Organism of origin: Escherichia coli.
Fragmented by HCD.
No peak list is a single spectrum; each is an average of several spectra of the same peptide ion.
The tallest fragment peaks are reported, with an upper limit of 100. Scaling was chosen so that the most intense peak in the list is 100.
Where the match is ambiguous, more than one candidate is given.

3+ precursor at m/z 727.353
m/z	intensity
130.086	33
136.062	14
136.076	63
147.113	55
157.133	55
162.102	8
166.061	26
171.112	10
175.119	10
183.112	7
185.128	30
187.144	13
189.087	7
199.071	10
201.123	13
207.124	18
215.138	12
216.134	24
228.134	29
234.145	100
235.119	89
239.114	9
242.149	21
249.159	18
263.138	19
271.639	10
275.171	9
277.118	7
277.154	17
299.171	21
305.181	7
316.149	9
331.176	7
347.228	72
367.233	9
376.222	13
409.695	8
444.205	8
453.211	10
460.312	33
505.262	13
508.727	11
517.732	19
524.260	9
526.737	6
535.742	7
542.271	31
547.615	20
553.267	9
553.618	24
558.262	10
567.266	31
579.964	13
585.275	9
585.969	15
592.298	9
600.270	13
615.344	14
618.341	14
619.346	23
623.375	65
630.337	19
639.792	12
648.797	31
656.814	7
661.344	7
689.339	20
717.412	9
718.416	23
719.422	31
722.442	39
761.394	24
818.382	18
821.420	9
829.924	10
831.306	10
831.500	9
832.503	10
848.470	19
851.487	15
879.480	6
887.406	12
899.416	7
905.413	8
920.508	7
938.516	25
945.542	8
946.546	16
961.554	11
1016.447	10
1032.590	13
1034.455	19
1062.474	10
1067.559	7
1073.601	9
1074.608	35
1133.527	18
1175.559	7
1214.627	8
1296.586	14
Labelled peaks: 147.113 (y1), 234.145 (y2), 347.228 (y3), 460.312 (y4), 623.375 (y5), 722.442 (y6), 851.487 (y7), 938.516 (y8), 1067.559 (y9), 1214.627 (y10), 130.086 (y1-NH3), 216.134 (y2-H2O), 920.508 (y8-H2O), 316.149 (SEV internal), 376.222 (VYI internal), 505.262 (EVYI internal), 136.076 (Imm-Y)
Peptide call: T[+79.9663]IKPHT[+79.9663]KFESEVYILSK - 98%
Modifications: phosphorylation on T1 and phosphorylation on T6
Molecular formula: C94H152N22O33P2
Bonds covered: 10 of 16
Residues the ladder does not order: T1-K7